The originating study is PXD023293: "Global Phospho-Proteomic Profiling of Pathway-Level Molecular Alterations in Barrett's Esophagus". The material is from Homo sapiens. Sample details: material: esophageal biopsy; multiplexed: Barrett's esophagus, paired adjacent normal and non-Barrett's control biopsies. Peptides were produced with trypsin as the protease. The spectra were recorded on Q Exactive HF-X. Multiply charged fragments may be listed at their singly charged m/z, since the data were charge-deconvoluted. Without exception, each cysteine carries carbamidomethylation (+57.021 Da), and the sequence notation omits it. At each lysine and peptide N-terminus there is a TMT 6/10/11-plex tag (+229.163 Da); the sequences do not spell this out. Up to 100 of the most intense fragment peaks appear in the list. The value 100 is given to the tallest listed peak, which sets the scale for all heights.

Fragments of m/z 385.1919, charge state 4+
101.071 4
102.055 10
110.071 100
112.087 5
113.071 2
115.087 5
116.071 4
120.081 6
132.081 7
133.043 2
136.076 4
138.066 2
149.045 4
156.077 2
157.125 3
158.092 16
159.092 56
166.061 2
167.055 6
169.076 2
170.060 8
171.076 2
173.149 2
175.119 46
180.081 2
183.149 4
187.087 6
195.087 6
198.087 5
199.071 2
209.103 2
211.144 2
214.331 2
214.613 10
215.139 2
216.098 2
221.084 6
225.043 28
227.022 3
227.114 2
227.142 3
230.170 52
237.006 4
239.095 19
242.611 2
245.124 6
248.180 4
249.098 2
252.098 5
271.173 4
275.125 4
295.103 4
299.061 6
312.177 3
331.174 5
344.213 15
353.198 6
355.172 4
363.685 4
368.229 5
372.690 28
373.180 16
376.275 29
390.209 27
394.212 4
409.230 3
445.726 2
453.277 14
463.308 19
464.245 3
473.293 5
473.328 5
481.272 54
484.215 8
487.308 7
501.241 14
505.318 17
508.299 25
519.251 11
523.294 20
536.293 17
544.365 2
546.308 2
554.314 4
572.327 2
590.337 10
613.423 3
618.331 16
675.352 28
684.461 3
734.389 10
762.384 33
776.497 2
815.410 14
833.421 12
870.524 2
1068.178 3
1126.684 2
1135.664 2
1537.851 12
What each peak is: 175.119 -> y1 +R | 390.209 -> y3 +QS | 519.251 -> y4 +E | 344.213 -> b1 +N | 481.272 -> b2 +H | 618.331 -> b3 +H | 675.352 -> b4 +G | 762.384 -> b5 +S | 833.421 -> b6 +A | 158.092 -> y1-NH3 | 245.124 -> y2-NH3 | 373.180 -> y3-NH3 | 501.241 -> y4-H2O | 464.245 -> b2-NH3 | 372.690 -> b5-H2O(2+) | 815.410 -> b6-H2O | 453.277 -> a2 | 590.337 -> a3 | 734.389 -> a5 | 195.087 -> internal HG | 198.087 -> internal QS-H2O | 216.098 -> internal QS | 275.125 -> internal HH | 101.071 -> immonium Q | 102.055 -> immonium E | 110.071 -> immonium H | 112.087 -> immonium R-NH3 | 159.092 -> immonium W | 230.170 -> tag ion
Peptide: NHHGSAWEQSR
Posterior probability: 99%
Modifications: only the fixed ones
Precursor mass error: +0.0 ppm
Intensity explained: 60%
Cleavages seen: 9 of 10
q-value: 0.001
Protein's organism: Homo sapiens
Measured neutral mass: 1536.738 Da